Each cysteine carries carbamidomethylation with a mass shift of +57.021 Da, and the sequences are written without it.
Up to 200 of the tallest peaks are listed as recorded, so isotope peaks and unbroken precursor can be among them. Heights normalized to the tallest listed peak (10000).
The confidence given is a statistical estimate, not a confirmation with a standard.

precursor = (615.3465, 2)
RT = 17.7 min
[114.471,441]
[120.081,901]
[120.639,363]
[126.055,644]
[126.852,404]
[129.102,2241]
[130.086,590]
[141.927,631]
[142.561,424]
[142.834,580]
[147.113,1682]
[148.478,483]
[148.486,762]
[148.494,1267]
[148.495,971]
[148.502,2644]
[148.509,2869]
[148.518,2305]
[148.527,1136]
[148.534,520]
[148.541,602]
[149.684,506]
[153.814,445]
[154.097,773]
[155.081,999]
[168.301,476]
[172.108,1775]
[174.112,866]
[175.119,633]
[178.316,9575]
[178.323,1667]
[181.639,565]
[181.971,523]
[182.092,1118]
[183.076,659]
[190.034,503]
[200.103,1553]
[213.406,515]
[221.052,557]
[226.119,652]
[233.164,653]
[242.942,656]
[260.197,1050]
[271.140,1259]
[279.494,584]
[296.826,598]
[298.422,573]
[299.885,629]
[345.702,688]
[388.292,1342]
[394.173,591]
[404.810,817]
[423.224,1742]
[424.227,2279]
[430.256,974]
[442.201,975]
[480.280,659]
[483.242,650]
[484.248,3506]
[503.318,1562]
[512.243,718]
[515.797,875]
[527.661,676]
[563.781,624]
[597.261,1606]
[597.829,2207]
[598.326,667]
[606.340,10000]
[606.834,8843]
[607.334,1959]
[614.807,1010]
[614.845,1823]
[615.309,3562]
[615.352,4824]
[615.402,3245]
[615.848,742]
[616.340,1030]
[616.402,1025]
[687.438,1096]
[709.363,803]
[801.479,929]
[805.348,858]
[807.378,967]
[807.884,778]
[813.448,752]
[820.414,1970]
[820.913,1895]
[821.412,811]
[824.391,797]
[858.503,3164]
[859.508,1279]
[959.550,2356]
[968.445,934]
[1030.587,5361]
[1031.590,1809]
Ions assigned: 147.113 is y1 +K; 260.197 is y2 +L; 388.292 is y3 +K; 503.318 is y4 +D; 687.438 is y6 +AI; 801.479 is y7 +N; 858.503 is y8 +G; 959.550 is y9 +T; 480.280 is y9^2; 1030.587 is y10 +A; 515.797 is y10^2; 200.103 is b2 +QA; 271.140 is b3 +A; 129.102 is y1-H2O; 130.086 is y1-NH3; 182.092 is b2-H2O; 183.076 is b2-NH3; 597.261 is b7-NH3; 709.363 is b8-H2O; 824.391 is b9-H2O; 172.108 is a2; 606.340 is precursor-H2O^2; 606.834 is precursor-NH3^2; 607.334 is precursor-NH3^2 iso1; 859.508 is y8 iso1; 1031.590 is y10 iso1
Proposed peptide: QAATGNAIDKLK [99%]
Modifications: none; Formula: C52H92N16O18; Matched intensity: 40%; Neutral mass: 1228.678 Da; Residues the ladder does not order: Q1-A2, A7-I8

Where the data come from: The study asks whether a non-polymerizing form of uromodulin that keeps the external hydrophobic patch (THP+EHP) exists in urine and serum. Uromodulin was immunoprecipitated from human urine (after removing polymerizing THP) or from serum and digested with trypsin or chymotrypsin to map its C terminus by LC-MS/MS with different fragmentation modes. Sample details: organism: Homo sapiens; method: Orbitrap Fusion Lumos, trypsin digest, EThcD. The sample was digested using trypsin. Tandem mass spectra were obtained by HCD.